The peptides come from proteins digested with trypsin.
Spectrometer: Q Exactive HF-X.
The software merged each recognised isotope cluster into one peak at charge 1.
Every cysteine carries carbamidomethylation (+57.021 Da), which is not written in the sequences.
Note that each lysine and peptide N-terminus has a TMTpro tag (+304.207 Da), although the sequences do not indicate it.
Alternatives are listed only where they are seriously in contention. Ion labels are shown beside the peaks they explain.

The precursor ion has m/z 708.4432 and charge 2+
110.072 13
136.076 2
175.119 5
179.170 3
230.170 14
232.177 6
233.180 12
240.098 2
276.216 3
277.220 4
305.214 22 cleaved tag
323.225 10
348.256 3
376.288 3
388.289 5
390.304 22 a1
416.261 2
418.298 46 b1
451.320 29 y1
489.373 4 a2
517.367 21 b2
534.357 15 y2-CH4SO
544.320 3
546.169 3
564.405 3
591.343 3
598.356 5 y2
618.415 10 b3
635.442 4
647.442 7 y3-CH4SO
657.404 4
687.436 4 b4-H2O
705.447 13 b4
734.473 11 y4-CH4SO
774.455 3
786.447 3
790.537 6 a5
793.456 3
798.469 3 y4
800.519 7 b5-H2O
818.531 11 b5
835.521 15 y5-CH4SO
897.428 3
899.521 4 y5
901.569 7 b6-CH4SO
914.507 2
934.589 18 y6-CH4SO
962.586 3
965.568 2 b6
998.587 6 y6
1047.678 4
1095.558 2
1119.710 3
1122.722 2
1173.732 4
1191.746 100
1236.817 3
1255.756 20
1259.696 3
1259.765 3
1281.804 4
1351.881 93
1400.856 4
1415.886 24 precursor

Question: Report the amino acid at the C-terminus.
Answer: K, lysine.

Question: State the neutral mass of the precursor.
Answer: Using (m/z − 1.00728) × 2, the mass is 1414.872 Da.

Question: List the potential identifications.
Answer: IVTSLM[+15.9949]K
ID confidence: 0.99

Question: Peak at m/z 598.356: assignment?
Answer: m/z 598.356 corresponds to y2, i.e. the last 2 residues (MK), charge 1+.

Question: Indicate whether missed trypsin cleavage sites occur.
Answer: Missed cleavages: none.

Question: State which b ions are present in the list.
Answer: b1, b2, b3, b4, b5 and b6.

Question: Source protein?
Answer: Ribosomal protein 63, mitochondrial (MRPL57, A0A9F2QYE8), residues 26 to 32.